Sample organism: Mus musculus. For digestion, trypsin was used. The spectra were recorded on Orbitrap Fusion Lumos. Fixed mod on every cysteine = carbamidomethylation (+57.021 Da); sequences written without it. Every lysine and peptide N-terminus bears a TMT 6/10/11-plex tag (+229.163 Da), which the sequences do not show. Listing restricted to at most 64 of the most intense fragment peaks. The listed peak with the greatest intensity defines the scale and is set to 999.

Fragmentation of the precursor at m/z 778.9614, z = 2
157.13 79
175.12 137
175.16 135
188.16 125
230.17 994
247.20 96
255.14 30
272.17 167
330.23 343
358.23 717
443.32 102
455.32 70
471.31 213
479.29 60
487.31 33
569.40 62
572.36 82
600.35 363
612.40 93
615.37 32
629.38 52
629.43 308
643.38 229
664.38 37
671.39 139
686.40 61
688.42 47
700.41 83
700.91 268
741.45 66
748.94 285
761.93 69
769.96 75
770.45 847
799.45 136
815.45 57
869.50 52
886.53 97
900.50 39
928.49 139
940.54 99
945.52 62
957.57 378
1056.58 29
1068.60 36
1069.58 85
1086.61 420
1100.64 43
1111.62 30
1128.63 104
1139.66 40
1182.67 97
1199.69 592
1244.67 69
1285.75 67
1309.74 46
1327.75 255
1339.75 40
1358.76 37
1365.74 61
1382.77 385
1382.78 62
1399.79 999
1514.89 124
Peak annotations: 230.17 whole tag, 770.45 p-NH3++, 358.23 b1, 1199.69 y8, 1086.61 y7, 957.57 y6, 600.35 b3, 330.23 a1, 629.43 y3, 643.38 b7++, 471.31 b2, 272.17 y2, 671.39 b4, 928.49 b6, 175.12 y1, 799.45 b5, 443.32 a2, 940.54 y6-NH3, 886.53 y5, 1182.67 y8-NH3, 612.40 y3-NH3, 1069.58 y7-NH3, 572.36 a3, 769.96 p-H2O++, 455.32 internal KP, 1285.75 b7, 741.45 y4-NH3, 686.40 internal AQEK, 479.29 y6++, 869.50 y5-NH3, 900.50 a6, 1068.60 y7-H2O, 487.31 internal EK, 615.37 internal QEK, 255.14 y2-NH3
Possible sequences: {"QIEAQEKPR": 0.99}
Mods: only the fixed ones
Monoisotopic mass: 1555.9088 Da
Precursor mass error: -0.3 ppm
Cleavages seen: 8 of 8
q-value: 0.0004
Species: Mus musculus
Order taken from the database: none